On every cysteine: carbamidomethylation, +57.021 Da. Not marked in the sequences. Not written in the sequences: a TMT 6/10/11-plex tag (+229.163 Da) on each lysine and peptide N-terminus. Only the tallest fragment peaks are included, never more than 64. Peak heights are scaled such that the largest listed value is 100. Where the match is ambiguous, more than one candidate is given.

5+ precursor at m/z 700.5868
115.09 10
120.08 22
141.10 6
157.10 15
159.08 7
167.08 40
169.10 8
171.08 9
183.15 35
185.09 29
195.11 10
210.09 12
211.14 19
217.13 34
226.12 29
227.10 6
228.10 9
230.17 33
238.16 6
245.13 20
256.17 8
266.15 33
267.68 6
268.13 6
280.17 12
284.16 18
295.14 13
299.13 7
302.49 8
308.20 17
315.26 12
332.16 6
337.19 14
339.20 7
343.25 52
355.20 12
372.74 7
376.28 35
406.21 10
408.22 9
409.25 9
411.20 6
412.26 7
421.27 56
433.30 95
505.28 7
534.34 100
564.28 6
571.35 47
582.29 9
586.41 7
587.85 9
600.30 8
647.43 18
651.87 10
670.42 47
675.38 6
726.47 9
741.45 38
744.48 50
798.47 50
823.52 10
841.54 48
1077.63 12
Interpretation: no confident match

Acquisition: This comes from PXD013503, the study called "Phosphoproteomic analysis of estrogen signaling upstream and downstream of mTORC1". Taxon: Homo sapiens. The sample: strain: MCF-7; material: cells; mixed conditions: estrogen; estrogen plus rapamycin. The experiment used Q Exactive as its mass spectrometer.